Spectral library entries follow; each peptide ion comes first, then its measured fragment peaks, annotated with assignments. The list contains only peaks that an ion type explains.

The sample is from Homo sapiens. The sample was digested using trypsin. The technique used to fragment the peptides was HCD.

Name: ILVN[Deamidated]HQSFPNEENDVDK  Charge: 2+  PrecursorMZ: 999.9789
110.072	228	H immonium
129.103	69	y1-H2O
130.087	89	y1-NH3
147.114	173	y1
199.182	175	a2
212.104	50	internal PN
225.099	85	internal N[Deamidated]H-CO
227.177	247	b2
245.115	35	y2-NH3
253.094	221	internal N[Deamidated]H
262.141	390	y2
266.126	80	internal HQ
352.163	136	internal VN[Deamidated]H
361.211	196	y3
381.156	160	internal N[Deamidated]HQ
441.272	48	b4
476.237	185	y4
550.338	136	a5
578.334	278	b5
590.285	246	y5
688.377	76	b6-H2O
699.261	235	internal PNEEND
701.316	38	y6-H2O
706.391	251	b6
719.326	215	y6
775.415	82	b7-H2O
779.838	83	y13++
793.422	82	b7
828.351	50	y14-H2O++
837.355	48	y14++
886.893	67	y15++
922.482	148	b8-H2O
940.503	284	b8
990.965	76	parent-H2O++
991.467	164	parent-NH3++
1042.441	74	y9-NH3
1059.466	999	y9
1206.517	262	y10
1293.568	375	y11
1404.607	220	y12-NH3
1638.745	62	b14
Probability: 99%

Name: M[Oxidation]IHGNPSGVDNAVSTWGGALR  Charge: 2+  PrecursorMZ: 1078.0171
175.118	93	y1
195.087	92	internal HG
233.130	59	a2
309.129	206	internal HGN
334.185	169	b3-CH4SO
380.172	85	b3-H2O
391.207	65	b4-CH4SO
398.183	216	b3
455.204	62	b4
473.280	105	y5
505.249	200	b5-CH4SO
541.250	69	a5
569.246	261	b5
659.357	94	y6
760.402	69	y7
847.437	216	y8
939.444	77	y19-NH3++
946.505	84	y9
947.955	325	y19++
1017.543	80	y10
1046.016	197	parent-CH4SO++
1131.585	237	y11
1246.610	150	y12
1402.698	185	y14
1489.732	117	y15
1568.775	70	y16-H2O
1586.783	999	y16
1700.824	172	y17
1757.845	339	y18
Probability: 99%